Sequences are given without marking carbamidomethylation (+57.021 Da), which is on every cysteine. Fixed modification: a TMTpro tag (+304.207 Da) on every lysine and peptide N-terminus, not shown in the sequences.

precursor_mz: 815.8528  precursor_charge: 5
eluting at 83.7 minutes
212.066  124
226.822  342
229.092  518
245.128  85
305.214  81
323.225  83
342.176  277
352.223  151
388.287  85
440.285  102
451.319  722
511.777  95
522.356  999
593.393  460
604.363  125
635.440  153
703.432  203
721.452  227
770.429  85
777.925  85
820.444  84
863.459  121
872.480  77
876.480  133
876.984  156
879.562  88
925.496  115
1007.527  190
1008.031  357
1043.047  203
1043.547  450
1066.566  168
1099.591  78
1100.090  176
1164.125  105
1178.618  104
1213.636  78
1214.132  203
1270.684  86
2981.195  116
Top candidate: DLAVCIYGDKVPADKYMNTEPFLAK
Probability correct: 90%
Modifications: only the fixed ones | Formula: C161[13C]28H300N34[15N]8O51S2 | Calculated monoisotopic mass: 4074.2316 Da | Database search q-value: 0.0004 | From protein: Isocitrate dehydrogenase [NADP] (icdA, Q6MH39) | Location: 374-398 | Taxon: Bdellovibrio bacteriovorus | Stretches of unproven order: D1-A3, I6-K10, V11-E20, P21-F22
Fragment assignments:
522.356: y2
451.319: y1
703.432: b4
635.440: y3
604.363: b3
863.459: b5
1178.618: b8-H2O
440.285: y5²⁺
879.562: y5
305.214: intact tag
872.480: b10²⁺

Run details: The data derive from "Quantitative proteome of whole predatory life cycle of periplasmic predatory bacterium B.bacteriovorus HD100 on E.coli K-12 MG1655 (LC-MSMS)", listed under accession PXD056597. Derived from Bdellovibrio bacteriovorus HD100. Conditions of this sample: strain: HD100 and K-12 MG1655; material: cell pellet; genotype: wild type; medium: Ca/HEPES buffer. Cleavage enzyme: trypsin. The data come from Orbitrap Fusion Lumos.